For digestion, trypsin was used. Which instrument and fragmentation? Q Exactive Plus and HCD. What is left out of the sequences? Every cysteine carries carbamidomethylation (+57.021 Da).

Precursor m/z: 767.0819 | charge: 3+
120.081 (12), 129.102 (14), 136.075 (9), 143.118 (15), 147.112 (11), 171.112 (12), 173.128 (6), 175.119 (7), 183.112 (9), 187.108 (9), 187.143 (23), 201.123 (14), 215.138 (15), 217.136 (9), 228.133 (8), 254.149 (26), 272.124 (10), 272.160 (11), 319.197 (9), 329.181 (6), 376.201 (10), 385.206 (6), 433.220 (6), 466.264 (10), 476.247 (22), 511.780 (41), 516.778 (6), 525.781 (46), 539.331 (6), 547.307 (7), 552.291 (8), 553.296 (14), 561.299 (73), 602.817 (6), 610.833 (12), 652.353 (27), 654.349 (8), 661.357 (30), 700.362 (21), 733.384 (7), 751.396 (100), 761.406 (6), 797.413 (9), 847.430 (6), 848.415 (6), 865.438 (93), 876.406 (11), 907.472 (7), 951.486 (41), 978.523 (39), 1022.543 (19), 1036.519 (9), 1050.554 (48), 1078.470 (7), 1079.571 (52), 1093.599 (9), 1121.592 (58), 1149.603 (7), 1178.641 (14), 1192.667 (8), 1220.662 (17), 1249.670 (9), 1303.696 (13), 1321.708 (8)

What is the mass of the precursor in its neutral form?
2298.224 Da; that is (m/z − 1.00728) times 3.

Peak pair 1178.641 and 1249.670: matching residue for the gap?
The distance between the peaks is 71.029, which fits the residue mass of alanine (A), 71.037.

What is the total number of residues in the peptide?
22 residues.

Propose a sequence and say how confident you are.
  VSIDREPPGVAVTINPTSFTAK (prob. 0.99)

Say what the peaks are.
- 147.112: y1
- 319.197: y3
- 466.264: y4
- 553.296: y5
- 654.349: y6
- 751.396: y7
- 376.201: y7 2+
- 865.438: y8
- 433.220: y8 2+
- 978.523: y9
- 1079.571: y10
- 1178.641: y11
- 1249.670: y12
- 187.108: b2
- 700.362: b6
- 797.413: b7
- 951.486: b9
- 476.247: b9 2+
- 1050.554: b10
- 525.781: b10 2+
- 1121.592: b11
- 561.299: b11 2+
- 1220.662: b12
- 610.833: b12 2+
- 1321.708: b13
- 661.357: b13 2+
- 129.102: y1-H2O
- 201.123: y2-NH3
- 733.384: y7-H2O
- 847.430: y8-H2O
- 848.415: y8-NH3
- 516.778: b10-H2O 2+
- 552.291: b11-H2O 2+
- 1303.696: b13-H2O
- 652.353: b13-H2O 2+
- 1093.599: a11
- 1192.667: a12
- 761.406: precursor-NH3 3+
- 143.118: internal VA-CO
- 171.112: internal VA
- 187.143: internal TI-CO
- 215.138: internal TI
- 228.133: internal IN
- 254.149: internal PGV
- 272.160: internal AVT
- 329.181: internal TIN
- 120.081: immonium F

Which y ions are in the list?
y1, y3, y4, y5, y6, y7, y8, y9, y10, y11 and y12.

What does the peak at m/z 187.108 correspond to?
Ion b2 is the peak at m/z 187.108: the first 2 residues (VS), charge 1+.

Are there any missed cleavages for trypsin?
Yes; the enzyme missed 1, after R5.

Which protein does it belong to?
Subtilisin-like protease SBT2.5 (AXG93_4542s1220, A0A176W233), residues 771 to 792.